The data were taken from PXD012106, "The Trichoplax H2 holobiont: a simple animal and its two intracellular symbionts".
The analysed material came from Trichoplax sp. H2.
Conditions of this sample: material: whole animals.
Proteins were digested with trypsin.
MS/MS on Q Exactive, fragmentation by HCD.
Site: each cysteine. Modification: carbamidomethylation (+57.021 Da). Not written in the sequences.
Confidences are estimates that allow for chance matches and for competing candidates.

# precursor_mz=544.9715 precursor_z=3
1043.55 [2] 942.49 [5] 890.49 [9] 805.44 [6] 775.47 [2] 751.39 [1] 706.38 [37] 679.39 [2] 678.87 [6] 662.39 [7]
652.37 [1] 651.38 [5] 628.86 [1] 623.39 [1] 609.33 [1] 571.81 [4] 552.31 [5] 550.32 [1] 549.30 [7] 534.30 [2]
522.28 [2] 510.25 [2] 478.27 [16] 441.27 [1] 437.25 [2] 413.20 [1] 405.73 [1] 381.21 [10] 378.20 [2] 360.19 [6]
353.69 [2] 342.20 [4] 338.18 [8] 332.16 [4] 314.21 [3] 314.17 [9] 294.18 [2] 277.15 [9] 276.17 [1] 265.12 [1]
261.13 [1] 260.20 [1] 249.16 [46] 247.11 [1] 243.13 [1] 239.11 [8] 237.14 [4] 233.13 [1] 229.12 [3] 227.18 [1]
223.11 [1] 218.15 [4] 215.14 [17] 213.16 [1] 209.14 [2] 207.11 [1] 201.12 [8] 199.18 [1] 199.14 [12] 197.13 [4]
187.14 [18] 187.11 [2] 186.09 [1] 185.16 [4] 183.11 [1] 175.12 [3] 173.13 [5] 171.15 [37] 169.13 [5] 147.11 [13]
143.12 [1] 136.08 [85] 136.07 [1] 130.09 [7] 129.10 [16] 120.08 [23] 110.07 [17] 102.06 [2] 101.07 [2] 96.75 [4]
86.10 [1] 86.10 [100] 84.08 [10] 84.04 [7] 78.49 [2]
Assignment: LYTLVTHVPVESFK
Posterior probability: 99%
PTMs: none; Elemental formula: C78H121N17O21; Precursor mass error: +0.2 ppm; Share of listed intensity explained: 77%; Bonds covered: 12 of 13; Protein: Large ribosomal subunit protein eL31 (TRIADDRAFT_63137, B3S6Y4); Location: 98-111; Precursor neutral mass: 1631.893 Da
Ions assigned: 84.04: E-H2O immonium; 84.08: K-NH3 immonium; 86.10: L/I immonium; 102.06: E immonium; 110.07: H immonium; 120.08: F immonium; 129.10: y1-H2O+; 130.09: y1-NH3+; 136.08: Y immonium; 147.11: y1+; 169.13: internal-VP-CO; 173.13: internal-VT-CO; 183.11: internal-VT-H2O; 185.16: internal-LV-CO; 187.14: internal-TL-CO; 197.13: internal-VP; 201.12: internal-VT; 209.14: internal-HV-CO; 213.16: internal-LV; 215.14: internal-TL; 229.12: internal-VE; 237.14: internal-HV; 239.11: internal-TH; 247.11: internal-YT-H2O; 249.16: a2+; 265.12: internal-YT; 276.17: y2-H2O+; 277.15: b2+; 294.18: y2+; 314.21: internal-TLV; 338.18: internal-VTH; 353.69: y6++; 360.19: b3-H2O+; 378.20: b3+; 381.21: y3+; 405.73: b7-H2O++; 413.20: internal-PVES; 437.25: internal-VTHV; 510.25: y4+; 522.28: y9++; 571.81: y10++; 609.33: y5+; 678.87: y12++; 706.38: y6+; 805.44: y7+; 942.49: y8+; 1043.55: y9+